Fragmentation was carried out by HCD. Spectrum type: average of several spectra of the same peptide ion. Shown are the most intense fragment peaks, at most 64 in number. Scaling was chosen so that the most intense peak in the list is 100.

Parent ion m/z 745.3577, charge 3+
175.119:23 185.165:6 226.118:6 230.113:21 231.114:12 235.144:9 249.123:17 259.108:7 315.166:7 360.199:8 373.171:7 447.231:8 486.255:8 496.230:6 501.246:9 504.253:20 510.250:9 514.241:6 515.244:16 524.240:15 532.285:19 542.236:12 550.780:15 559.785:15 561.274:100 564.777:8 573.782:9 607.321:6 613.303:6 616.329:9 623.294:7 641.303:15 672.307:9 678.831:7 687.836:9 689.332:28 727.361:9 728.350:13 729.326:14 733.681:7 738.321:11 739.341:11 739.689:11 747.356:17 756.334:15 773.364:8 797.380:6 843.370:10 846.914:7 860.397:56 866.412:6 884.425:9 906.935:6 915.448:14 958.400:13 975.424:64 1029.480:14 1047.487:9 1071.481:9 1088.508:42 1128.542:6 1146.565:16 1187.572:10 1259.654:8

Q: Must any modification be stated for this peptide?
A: No modifications to list.

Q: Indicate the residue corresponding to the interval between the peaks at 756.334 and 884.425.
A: The spacing comes out at 128.091. That corresponds to lysine (K), residue mass 128.095.

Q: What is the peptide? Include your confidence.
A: EFQHVDKYVLDNGQGGSGQR
Confidence in the match: secure

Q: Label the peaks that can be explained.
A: 175.12 -> y1, 249.12 -> a2, 259.11 -> b2-H2O, 360.20 -> y3, 447.23 -> y4, 504.25 -> y5, 514.24 -> a4, 515.24 -> b8-H2O(2+), 542.24 -> b4, 561.27 -> y6, 564.78 -> b9-H2O(2+), 573.78 -> b9(2+), 613.30 -> a5, 623.29 -> b5-H2O, 641.30 -> b5, 672.31 -> y7-NH3, 678.83 -> b11-H2O(2+), 687.84 -> b11(2+), 689.33 -> y7, 728.35 -> y8-H2O, 729.33 -> y8-NH3, 738.32 -> b6-H2O, 739.69 -> p-NH3(3+), 756.33 -> b6, 773.36 -> b13(2+), 797.38 -> y15(2+), 843.37 -> y9-NH3, 846.91 -> y16(2+), 860.40 -> y9, 866.41 -> b7-H2O, 884.43 -> b7, 906.94 -> y17-NH3(2+), 915.45 -> y17(2+), 958.40 -> y10-NH3, 975.42 -> y10, 1029.48 -> b8-H2O, 1047.49 -> b8, 1071.48 -> y11-NH3, 1088.51 -> y11, 1128.54 -> b9-H2O, 1146.57 -> b9, 1187.57 -> y12

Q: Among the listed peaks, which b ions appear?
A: b4, b5, b6, b7, b8, b9, b11 and b13.